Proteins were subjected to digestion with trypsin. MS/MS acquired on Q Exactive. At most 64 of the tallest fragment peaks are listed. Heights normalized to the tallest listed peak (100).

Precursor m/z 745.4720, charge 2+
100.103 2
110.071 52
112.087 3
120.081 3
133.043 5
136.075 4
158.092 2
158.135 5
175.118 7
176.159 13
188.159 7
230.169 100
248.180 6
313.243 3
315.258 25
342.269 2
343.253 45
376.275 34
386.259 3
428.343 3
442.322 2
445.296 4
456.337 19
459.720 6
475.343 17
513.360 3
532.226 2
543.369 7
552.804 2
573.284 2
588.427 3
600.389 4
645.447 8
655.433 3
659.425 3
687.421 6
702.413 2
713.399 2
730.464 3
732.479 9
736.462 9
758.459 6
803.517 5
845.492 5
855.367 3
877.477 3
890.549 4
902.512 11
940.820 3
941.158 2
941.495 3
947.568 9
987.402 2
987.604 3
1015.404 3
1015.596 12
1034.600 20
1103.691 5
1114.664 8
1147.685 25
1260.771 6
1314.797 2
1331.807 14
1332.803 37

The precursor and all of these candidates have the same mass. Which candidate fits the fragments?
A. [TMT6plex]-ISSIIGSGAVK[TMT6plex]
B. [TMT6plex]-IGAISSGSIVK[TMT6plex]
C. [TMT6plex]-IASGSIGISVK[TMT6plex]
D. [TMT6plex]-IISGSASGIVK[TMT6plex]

D = [TMT6plex]-IISGSASGIVK[TMT6plex]. Tally of matched b and y ions: 6 for A, 10 for B, 8 for C and 20 for D.

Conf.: near certain, 99%
Fragment ions: whole tag (230.169) | a1 (315.258) | b1 (343.253) | y1 (376.275) | a2 (428.343) | b2 (456.337) | y2 (475.343) | b3 (543.369) | y3 (588.427) | b4 (600.389) | y4 (645.447) | a5 (659.425) | b5 (687.421) | a6 (730.464) | y5 (732.479) | precursor-H2O++ (736.462) | b6 (758.459) | y6 (803.517) | b7 (845.492) | y7 (890.549) | b8 (902.512) | y8 (947.568) | a9 (987.604) | b9 (1015.596) | y9 (1034.600) | b10 (1114.664) | y10 (1147.685)